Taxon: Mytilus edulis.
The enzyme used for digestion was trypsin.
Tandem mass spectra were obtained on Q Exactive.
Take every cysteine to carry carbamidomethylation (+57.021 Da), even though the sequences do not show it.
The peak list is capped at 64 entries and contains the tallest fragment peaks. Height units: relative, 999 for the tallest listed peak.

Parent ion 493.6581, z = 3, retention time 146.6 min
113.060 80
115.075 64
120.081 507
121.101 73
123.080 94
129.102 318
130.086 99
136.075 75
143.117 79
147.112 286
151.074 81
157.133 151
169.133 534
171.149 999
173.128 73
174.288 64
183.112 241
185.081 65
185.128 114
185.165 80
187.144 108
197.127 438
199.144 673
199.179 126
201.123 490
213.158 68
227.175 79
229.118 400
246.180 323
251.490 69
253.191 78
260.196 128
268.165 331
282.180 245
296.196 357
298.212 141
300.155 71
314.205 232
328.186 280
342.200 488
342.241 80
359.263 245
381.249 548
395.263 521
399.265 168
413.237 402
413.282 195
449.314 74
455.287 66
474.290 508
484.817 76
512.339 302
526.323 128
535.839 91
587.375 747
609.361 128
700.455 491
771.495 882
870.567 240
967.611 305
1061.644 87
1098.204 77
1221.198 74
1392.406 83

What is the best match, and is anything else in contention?
#1 VVVTLPVALIDLVK (confidence 0.99)

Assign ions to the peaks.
[(147.112, "y1"), (246.180, "y2"), (359.263, "y3"), (474.290, "y4"), (587.375, "y5"), (700.455, "y6"), (771.495, "y7"), (870.567, "y8"), (967.611, "y9"), (199.144, "b2"), (298.212, "b3"), (399.265, "b4"), (512.339, "b5"), (129.102, "y1-H2O"), (130.086, "y1-NH3"), (342.241, "y3-NH3"), (381.249, "b4-H2O"), (171.149, "a2"), (157.133, "int AL-CO"), (169.133, "int PV-CO"), (173.128, "int VT-CO"), (183.112, "int VT-H2O"), (185.128, "int AL"), (185.165, "int LV-CO"), (197.127, "int PV"), (199.179, "int LI-CO"), (201.123, "int VT"), (213.158, "int LV"), (227.175, "int LI"), (229.118, "int ID"), (268.165, "int PVA"), (296.196, "int VTL-H2O"), (314.205, "int VTL"), (328.186, "int DLV"), (342.200, "int LID"), (413.237, "int ALID"), (455.287, "int LIDL"), (609.361, "int PVALID")]

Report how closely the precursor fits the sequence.
The m/z should be 493.6567 in theory, so the error is +2.8 ppm.